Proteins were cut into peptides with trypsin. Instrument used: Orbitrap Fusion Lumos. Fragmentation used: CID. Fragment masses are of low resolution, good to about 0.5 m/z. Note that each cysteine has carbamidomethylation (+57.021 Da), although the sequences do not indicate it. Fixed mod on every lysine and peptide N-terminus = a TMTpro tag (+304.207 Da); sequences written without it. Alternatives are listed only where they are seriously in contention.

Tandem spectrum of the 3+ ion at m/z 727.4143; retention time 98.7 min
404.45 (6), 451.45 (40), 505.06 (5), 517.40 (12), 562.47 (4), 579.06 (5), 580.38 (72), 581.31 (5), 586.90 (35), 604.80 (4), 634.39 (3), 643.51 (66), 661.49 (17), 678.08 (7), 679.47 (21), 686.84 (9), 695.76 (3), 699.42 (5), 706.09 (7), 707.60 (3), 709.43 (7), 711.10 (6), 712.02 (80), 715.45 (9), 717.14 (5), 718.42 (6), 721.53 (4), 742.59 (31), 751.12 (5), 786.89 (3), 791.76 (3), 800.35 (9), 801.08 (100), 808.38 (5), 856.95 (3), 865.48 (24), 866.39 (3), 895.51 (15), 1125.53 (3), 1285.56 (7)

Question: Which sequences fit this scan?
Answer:
1) VIPSEDNLISEVEK (prob. 99%)

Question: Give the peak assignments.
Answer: 404.45 -> b1; 451.45 -> y1; 505.06 -> y6++; 517.40 -> b2; 562.47 -> y2-H2O; 580.38 -> y2; 581.31 -> y2 M+1; 586.90 -> b8++; 634.39 -> b9-H2O++; 643.51 -> b9++; 661.49 -> y3-H2O; 678.08 -> b10-H2O++; 679.47 -> y3; 686.84 -> b10++; 721.53 -> prec-H2O+++; 742.59 -> b11-H2O++; 801.08 -> b12++; 808.38 -> y4; 865.48 -> b13++; 895.51 -> y5; 1285.56 -> b9

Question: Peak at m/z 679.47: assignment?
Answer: The ion y3 gives the peak at m/z 679.47; it corresponds to the last 3 residues (VEK), charge 1+.